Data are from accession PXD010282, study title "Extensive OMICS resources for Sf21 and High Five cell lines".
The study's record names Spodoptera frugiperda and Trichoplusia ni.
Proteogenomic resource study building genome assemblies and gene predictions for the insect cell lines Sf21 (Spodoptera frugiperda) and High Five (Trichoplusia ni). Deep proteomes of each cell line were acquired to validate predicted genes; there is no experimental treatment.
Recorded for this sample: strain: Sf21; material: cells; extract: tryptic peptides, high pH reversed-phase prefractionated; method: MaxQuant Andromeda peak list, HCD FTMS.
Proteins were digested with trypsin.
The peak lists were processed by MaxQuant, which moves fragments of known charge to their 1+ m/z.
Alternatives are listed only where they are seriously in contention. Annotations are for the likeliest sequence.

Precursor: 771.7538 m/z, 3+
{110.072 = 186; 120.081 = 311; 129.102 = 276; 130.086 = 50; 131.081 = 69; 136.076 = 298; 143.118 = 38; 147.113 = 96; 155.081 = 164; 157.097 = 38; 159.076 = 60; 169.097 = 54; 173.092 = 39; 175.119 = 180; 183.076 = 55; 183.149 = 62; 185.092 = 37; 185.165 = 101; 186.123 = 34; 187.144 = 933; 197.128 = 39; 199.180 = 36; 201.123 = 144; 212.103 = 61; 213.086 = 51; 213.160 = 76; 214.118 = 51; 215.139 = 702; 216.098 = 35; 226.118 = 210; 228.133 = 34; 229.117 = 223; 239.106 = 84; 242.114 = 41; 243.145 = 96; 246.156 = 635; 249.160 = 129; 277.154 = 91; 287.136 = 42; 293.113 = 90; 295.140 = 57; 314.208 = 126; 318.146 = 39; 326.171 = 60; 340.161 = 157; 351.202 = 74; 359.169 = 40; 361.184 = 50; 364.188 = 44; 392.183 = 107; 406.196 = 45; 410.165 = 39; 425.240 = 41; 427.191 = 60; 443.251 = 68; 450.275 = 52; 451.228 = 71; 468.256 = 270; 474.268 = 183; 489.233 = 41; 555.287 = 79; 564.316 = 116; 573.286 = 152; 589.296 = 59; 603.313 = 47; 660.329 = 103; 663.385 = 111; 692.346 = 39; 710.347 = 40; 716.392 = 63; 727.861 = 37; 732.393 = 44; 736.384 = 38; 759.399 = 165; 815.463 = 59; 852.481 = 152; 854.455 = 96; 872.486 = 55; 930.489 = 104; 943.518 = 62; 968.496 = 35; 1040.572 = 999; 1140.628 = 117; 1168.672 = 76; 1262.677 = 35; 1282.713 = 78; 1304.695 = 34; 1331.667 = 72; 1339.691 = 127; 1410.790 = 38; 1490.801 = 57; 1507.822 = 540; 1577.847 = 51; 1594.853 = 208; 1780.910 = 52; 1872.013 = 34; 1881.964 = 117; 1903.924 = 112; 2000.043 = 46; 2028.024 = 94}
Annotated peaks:
y1 175.119
y2 246.156
y3 361.184
y4 474.268
y5 589.296
y6 660.329
y7 759.399
y8 872.486
y9 943.518
y10 1040.572
y11 1168.672
y12 1282.713
y15 1507.822
y16 1594.853
y19 2000.043
b2 215.139
b3 314.208
b4 443.251
y15-NH3 1490.801
b2-H2O 197.128
b4-H2O 425.240
a2 187.144
PG internal 155.081
SP-CO internal 157.097
PA internal 169.097
SP internal 185.092
LV-CO internal 185.165
LS internal 201.123
LV internal 213.160
PGA internal 226.118
VE internal 229.117
SPG internal 242.114
NK internal 243.145
YL-CO internal 249.160
YL internal 277.154
EY internal 293.113
PGAN internal 340.161
YLS internal 364.188
VEY internal 392.183
EYL internal 406.196
PGANK internal 468.256
imm Y 136.076
Best candidate: TLVEYLSPGANKPAIVADIDAR
Match probability: 99%
Mods: none | Formula: C103H169N27O33 | Calculated mass: 2312.2376 Da | Mass error: +0.8 ppm | Intensity explained: 65% | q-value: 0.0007 | Species: Spodoptera frugiperda | Neutral mass: 2312.240 Da